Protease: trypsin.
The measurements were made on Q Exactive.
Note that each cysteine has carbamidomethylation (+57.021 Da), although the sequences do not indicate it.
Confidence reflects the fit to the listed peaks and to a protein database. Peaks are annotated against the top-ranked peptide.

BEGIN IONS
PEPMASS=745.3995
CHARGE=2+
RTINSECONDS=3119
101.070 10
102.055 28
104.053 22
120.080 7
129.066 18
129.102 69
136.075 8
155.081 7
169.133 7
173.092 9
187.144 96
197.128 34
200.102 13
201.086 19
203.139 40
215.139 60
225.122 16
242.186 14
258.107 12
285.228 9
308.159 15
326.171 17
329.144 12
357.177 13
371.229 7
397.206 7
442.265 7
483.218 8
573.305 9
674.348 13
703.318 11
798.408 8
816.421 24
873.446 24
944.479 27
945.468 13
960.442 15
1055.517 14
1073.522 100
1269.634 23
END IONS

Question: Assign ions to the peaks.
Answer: {"imm(E)": 102.055, "imm(M)": 104.053, "int(AAG)": 200.102, "y2": 203.139, "b2": 242.186, "int(GAE)": 258.107, "int(AGAE)": 329.144, "b3": 371.229, "b4": 442.265, "b5": 573.305, "b6": 674.348, "b8-H2O": 798.408, "b8": 816.421, "b9": 873.446, "b10": 944.479, "b11-H2O": 1055.517, "b11": 1073.522, "b13-H2O": 1269.634}

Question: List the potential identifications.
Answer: IKEAMTAAGAEITIA
Confidence: 99%
Competing matches: none